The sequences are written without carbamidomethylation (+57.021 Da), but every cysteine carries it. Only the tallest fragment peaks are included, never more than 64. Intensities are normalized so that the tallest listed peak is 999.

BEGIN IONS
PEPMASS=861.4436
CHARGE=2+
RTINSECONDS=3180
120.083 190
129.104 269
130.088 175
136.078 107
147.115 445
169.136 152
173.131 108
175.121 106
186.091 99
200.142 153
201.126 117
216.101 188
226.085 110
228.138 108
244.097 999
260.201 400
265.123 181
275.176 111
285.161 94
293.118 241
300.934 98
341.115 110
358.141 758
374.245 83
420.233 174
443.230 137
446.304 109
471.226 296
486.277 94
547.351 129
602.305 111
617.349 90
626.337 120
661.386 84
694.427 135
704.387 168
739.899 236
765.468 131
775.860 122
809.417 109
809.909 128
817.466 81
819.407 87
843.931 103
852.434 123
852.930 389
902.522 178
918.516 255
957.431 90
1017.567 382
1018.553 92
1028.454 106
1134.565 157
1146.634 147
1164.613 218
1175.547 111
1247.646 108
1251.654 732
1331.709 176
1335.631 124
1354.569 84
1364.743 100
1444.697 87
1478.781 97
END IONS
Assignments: [(147.115, "y1 +K"), (260.201, "y2 +L"), (446.304, "y4 +SV"), (547.351, "y5 +T"), (694.427, "y6 +F"), (765.468, "y7 +A"), (902.522, "y8 +H"), (1164.613, "y10 +FD"), (1251.654, "y11 +S"), (626.337, "y11^2"), (1364.743, "y12 +I"), (1478.781, "y13 +N"), (739.899, "y13^2"), (244.097, "b2 +NE"), (358.141, "b3 +N"), (471.226, "b4 +I"), (957.431, "b8"), (1028.454, "b9 +A"), (129.104, "y1-18"), (130.088, "y1-17"), (226.085, "b2-18"), (341.115, "b3-17"), (216.101, "a2"), (443.230, "a4"), (852.434, "p-18^2"), (852.930, "p-17^2"), (173.131, "int. IS-28"), (200.142, "int. NI-28"), (201.126, "int. IS"), (228.138, "int. NI"), (120.083, "imm(F)")]
Best candidate: NENISFDHAFTSVLK - 99%
Formula: C77H116N20O25
Theoretical neutral mass: 1720.8420 Da
Precursor error: +17.8 ppm
Explained intensity: 63%
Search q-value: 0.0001
From protein: 2,3-bisphosphoglycerate-dependent phosphoglycerate mutase (gpmA, A0A1D2LKI9)
Location: 44-58
Probable second peptide in the scan: EYVGQEVTLSGWVQK [z=2] - y2 275.176, b2 293.118, y3 374.245, y5 617.349, y6 704.387, y7 817.466, y8 918.516, y10 1146.634, y12 1331.709

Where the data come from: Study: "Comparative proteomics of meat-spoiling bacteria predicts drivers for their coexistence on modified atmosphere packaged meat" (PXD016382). Protein digestion was performed with trypsin. Instrument: Q Exactive HF-X, HCD.